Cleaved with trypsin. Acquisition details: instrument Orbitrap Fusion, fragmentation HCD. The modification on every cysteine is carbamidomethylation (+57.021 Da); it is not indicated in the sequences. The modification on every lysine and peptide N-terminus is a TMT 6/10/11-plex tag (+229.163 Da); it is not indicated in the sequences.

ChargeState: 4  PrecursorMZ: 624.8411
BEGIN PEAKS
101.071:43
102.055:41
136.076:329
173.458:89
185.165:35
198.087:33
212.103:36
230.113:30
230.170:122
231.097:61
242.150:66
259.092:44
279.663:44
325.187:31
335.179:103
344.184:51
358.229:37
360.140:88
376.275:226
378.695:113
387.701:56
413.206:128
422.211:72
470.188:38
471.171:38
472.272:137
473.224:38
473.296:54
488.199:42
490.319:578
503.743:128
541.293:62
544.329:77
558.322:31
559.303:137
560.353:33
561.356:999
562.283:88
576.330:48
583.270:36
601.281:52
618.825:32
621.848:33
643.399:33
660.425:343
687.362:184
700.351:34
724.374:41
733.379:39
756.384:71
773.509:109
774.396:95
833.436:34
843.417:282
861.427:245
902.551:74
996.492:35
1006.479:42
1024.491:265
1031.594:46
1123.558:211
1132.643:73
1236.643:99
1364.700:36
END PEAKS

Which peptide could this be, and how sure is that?
QGGSQSSYVLQTEELVANK
Confidence in the match: firm
Lower-ranked matches: none close

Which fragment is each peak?
561.356 (y3), 490.319 (y2), 660.425 (y4), 136.076 (imm. Y), 843.417 (b7-H2O), 1024.491 (b8), 861.427 (b7), 376.275 (y1), 1123.558 (b9), 687.362 (b5), 472.272 (b3), 559.303 (b4), 230.170 (tag ion), 773.509 (y5), 1236.643 (b10), 774.396 (b6), 360.140 (int TEE), 544.329 (y3-NH3), 902.551 (y6), 1132.643 (y8), 756.384 (b6-H2O), 242.150 (int LQ), 541.293 (b4-H2O), 231.097 (int TE), 473.296 (y2-NH3), 1031.594 (y7), 259.092 (int EE), 101.071 (imm. Q), 488.199 (int QTEE), 1006.479 (b8-H2O), 102.055 (imm. E), 473.224 (int TEEL), 358.229 (b1), 1364.700 (b11), 212.103 (int QT-H2O), 996.492 (a8), 833.436 (a7), 621.848 (y9-H2O++), 643.399 (y4-NH3), 230.113 (int QT)

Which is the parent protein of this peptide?
Semenogelin-1 (SEMG1, P04279), residues 187 to 205.

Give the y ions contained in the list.
y1, y2, y3, y4, y5, y6, y7 and y8.